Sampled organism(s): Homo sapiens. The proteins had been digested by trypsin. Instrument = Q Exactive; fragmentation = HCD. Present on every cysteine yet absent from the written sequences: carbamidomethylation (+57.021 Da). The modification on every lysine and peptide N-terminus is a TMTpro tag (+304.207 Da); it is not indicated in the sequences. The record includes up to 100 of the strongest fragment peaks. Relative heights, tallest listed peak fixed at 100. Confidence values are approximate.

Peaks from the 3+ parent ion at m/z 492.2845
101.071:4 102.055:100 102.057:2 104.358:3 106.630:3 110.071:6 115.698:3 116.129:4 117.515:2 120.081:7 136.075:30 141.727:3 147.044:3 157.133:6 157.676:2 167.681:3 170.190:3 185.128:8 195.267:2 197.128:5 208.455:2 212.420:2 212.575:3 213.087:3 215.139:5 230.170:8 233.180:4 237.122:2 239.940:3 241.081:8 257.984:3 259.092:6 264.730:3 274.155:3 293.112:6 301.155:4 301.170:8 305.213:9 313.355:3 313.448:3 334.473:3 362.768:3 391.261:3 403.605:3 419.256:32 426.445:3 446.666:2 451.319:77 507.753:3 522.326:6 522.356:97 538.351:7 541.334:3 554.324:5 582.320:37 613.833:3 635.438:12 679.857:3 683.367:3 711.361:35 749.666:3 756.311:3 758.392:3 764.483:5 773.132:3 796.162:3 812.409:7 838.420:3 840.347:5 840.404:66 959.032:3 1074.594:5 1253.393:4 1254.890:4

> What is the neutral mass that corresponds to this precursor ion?
1473.832 Da, calculated as (m/z − 1.00728) × 3.

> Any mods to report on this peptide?
No, nothing to report.

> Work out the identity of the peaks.
* 102.055 = immonium E
* 522.356 = y2
* 451.319 = y1
* 840.404 = b4
* 582.320 = b2
* 711.361 = b3
* 419.256 = b1
* 136.075 = immonium Y
* 635.438 = y3
* 305.213 = tag ion
* 241.081 = internal-EE-H2O
* 185.128 = internal-IA
* 812.409 = a4
* 293.112 = internal-YE
* 157.133 = internal-IA-CO
* 259.092 = internal-EE
* 764.483 = y4
* 554.324 = a2
* 391.261 = a1
* 683.367 = a3

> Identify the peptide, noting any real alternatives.
NYEEIAK
Conf.: secure

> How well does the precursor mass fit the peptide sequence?
Calculated m/z 492.2848 implies an error of -0.5 ppm.

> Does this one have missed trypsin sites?
Zero missed sites.